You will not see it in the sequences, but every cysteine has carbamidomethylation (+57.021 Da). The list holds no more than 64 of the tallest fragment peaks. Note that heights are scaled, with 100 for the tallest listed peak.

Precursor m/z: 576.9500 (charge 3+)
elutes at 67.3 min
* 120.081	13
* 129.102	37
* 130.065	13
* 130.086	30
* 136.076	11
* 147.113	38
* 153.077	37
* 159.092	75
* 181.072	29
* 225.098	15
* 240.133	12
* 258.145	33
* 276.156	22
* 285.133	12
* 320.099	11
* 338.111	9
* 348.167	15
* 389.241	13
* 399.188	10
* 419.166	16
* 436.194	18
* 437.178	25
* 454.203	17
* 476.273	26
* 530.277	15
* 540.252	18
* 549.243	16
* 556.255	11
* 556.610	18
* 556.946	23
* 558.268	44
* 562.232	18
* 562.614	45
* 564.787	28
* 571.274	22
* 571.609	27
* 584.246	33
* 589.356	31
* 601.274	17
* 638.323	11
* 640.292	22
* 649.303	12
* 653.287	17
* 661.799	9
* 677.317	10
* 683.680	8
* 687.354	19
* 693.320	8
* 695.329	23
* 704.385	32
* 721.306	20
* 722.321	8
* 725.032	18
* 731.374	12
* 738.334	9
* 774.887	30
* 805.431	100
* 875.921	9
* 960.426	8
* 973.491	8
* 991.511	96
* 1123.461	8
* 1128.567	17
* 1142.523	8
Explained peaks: 147.113 y1, 276.156 y2, 389.241 y3, 476.273 y4, 589.356 y5, 704.385 y6, 805.431 y7, 991.511 y8, 1128.567 y9, 564.787 y9++, 638.323 y10++, 731.374 y12++, 774.887 y13++, 181.072 b1, 454.203 b4, 601.274 b5, 738.334 b6, 129.102 y1-H2O, 130.086 y1-NH3, 258.145 y2-H2O, 687.354 y6-NH3, 973.491 y8-H2O, 436.194 b4-H2O, 661.799 b11-H2O++, 153.077 a1, 571.274 parent-NH3+++, 285.133 int FH, 120.081 immonium F, 159.092 immonium W, 571.609 parent-NH3+++ isotope
Peptide: [Carbamyl]-HSSVFHWTDLSLEK (confident)
Formula: C78H113N21O24
Share of listed intensity explained: 61%
Backbone bonds with an ion: 12 of 13
Protein's organism: Homo sapiens

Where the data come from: Biological source: Homo sapiens. Conditions of this sample: strain: U2OS; treatment: untreated; time: 0 h; extract: His10-SUMO-2 conjugate purification (denaturing). The protein sample was treated with trypsin for digestion. Fragmentation mode: HCD.